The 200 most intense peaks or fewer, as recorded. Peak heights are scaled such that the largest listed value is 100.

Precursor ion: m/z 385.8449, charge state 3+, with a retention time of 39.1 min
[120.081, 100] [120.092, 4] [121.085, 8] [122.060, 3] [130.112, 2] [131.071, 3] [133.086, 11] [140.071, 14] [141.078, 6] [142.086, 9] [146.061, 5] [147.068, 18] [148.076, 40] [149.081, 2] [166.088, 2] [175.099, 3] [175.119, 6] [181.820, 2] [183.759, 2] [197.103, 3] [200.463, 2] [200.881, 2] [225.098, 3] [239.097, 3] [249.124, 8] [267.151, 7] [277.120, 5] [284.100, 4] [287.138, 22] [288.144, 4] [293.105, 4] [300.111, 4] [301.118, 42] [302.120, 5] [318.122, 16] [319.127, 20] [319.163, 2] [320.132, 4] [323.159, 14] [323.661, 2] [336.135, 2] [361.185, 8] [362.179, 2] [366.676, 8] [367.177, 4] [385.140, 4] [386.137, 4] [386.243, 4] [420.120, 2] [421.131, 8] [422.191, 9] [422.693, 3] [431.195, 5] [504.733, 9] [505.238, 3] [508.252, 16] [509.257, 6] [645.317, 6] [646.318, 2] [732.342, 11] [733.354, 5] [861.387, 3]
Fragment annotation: 120.081 [immonium F], 121.085 [immonium F iso1], 175.119 [y1], 197.103 [internal-SH-CO], 225.098 [internal-SH], 249.124 [internal-FE-CO], 267.151 [a2], 277.120 [internal-FE], 287.138 [y2-NH3], 288.144 [y2-NH3 iso1], 323.159 [y5++], 323.661 [y5++ iso1], 361.185 [y3], 366.676 [y6++], 367.177 [y6++ iso1], 422.191 [y7-H2O++], 422.693 [y7-H2O++ iso1], 431.195 [y7++], 504.733 [y8++], 505.238 [y8++ iso1], 508.252 [y4], 509.257 [y4 iso1], 645.317 [y5], 646.318 [y5 iso1], 732.342 [y6], 861.387 [y7]
Peptide: FFESHFGER [almost certain]
Theoretical neutral mass: 1154.5145 Da; Error: -1.4 ppm; Explained intensity: 51%; Backbone bonds with an ion: 7 of 8; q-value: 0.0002; Source protein: Alpha-mannosidase (AO090005001458, Q2UPY6); Location: 387-395; Protein's organism: Aspergillus oryzae; Measured neutral mass: 1154.513 Da; Residues whose order the peaks leave open: G7-E8

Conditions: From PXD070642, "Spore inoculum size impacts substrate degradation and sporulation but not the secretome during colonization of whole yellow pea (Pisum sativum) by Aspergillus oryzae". The study's record names Lathyrus oleraceus and Aspergillus oryzae RIB40. Recorded for this sample: material: aqueous extract of colonized pea; time: 7 days; medium: whole yellow pea (solid-state fermentation). Proteins were proteolysed with trypsin. Source instrument: Orbitrap Exploris 480.